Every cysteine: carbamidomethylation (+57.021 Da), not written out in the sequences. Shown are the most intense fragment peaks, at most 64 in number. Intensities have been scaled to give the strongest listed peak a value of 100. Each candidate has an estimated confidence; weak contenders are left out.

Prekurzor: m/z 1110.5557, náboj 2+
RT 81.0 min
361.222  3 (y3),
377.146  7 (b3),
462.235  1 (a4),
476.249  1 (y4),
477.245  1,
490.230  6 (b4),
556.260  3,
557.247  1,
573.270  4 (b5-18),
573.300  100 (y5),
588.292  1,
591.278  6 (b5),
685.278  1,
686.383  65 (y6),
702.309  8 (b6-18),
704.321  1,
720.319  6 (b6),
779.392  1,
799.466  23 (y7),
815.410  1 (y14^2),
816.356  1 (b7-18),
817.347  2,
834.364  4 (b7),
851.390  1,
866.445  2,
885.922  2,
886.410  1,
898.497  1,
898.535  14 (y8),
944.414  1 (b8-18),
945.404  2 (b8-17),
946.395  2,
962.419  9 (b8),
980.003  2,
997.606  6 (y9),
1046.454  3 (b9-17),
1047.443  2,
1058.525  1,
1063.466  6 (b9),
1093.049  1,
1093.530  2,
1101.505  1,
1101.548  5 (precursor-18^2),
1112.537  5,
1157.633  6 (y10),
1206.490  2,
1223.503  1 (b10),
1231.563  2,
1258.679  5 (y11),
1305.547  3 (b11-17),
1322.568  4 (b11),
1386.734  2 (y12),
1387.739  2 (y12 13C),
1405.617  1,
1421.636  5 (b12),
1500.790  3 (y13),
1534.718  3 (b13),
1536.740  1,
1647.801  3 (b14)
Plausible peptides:
1. DFNLTENQTCVVILPDSVR, firm, 99%
Modifications: only the fixed ones
Chemical formula: C95H154N26O33S
Theoretical neutral mass: 2219.0892 Da
Share of listed intensity explained: 88%
Bonds covered: 14 of 18
Order not shown by the fragments: D1-N3, S17-R19

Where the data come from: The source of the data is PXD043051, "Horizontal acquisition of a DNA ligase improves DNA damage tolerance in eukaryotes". Sample species: Adineta vaga. Experimental condition: material: whole animal soluble protein extract. Cleavage enzyme: trypsin. For these measurements the instrument was timsTOF Pro.